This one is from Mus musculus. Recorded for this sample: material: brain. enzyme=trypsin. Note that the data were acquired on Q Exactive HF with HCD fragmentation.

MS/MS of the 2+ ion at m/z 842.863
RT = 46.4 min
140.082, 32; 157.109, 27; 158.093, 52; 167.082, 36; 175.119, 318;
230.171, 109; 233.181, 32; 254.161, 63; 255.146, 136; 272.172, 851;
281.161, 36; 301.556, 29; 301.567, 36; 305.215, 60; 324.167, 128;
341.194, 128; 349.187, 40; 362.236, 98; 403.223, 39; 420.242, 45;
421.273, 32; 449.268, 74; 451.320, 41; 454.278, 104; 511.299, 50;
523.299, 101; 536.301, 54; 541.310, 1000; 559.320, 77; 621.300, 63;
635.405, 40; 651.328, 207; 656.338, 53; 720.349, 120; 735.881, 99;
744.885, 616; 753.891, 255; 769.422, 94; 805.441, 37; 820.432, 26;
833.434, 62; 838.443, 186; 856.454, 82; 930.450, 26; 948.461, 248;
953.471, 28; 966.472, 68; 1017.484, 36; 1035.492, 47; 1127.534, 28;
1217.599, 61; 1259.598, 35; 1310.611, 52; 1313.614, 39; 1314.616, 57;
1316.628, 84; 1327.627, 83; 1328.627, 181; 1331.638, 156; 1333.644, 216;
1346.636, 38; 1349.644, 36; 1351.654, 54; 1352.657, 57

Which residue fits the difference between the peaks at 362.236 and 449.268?
Between the peaks lies a gap of 87.032, matching serine (S), for which the residue mass is 87.032.

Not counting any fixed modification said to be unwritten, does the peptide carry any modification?
Yes. What should be reported: a TMTpro tag on the N-terminus, phosphorylation on S5 and phosphorylation on S10.

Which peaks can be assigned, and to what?
175.119 is y1, 272.172 is y2, 362.236 is b1, 449.268 is b2, 536.301 is b3, 651.328 is b4, 157.109 is y1-H2O, 158.093 is y1-NH3, 254.161 is y2-H2O, 255.146 is y2-NH3, 341.194 is y3-H3PO4, 454.278 is y4-H3PO4, 541.310 is y5-H3PO4, 656.338 is y6-H3PO4, 769.422 is y7-H3PO4, 720.349 is b5-H3PO4, 833.434 is b6-H3PO4, 948.461 is b7-H3PO4, 1035.492 is b8-H3PO4, 421.273 is a2, 305.215 is cleaved tag

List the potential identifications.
{"[TMTpro]-GSSDS[Phospho]LDSLS[Phospho]PR": "secure, 98%"}